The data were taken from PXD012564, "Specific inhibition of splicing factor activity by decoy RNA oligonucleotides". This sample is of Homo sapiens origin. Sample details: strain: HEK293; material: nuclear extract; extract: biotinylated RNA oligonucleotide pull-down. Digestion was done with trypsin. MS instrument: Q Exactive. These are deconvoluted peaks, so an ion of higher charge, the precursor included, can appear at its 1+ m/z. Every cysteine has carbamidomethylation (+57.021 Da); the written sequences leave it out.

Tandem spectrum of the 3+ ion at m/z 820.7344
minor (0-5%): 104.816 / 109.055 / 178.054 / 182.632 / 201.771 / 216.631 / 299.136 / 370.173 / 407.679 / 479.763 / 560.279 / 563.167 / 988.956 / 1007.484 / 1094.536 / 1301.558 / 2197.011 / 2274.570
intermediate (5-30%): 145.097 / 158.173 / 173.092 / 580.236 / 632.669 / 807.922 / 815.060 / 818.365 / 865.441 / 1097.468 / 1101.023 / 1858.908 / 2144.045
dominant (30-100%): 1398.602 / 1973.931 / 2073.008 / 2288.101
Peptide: TASGAVDEDALTLEELEEQQRR, highly likely, 90%
Formula: C100H166N30O42
Monoisotopic mass: 2459.1776 Da
Explained intensity: 66%
Cleavages seen: 9 of 21
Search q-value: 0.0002
Protein: Zinc finger CCHC domain-containing protein 8 (ZCCHC8, Q6NZY4)
Position in protein: 505-526
Taxon: Homo sapiens
Neutral mass: 2459.181 Da
Order taken from the database: T1-A2, A10-E15, L16-R22
Peaks accounted for:
* 145.097 = a(2)
* 173.092 = b(2)
* 299.136 = b(4)-H2O
* 370.173 = b(5)-H2O
* 479.763 = y(7) 2+
* 807.922 = y(13) 2+
* 815.060 = precursor-NH3 3+
* 865.441 = y(14) 2+
* 1101.023 = y(19) 2+
* 1858.908 = y(15)
* 1973.931 = y(16)
* 2073.008 = y(17)
* 2144.045 = y(18)
* 2288.101 = y(20)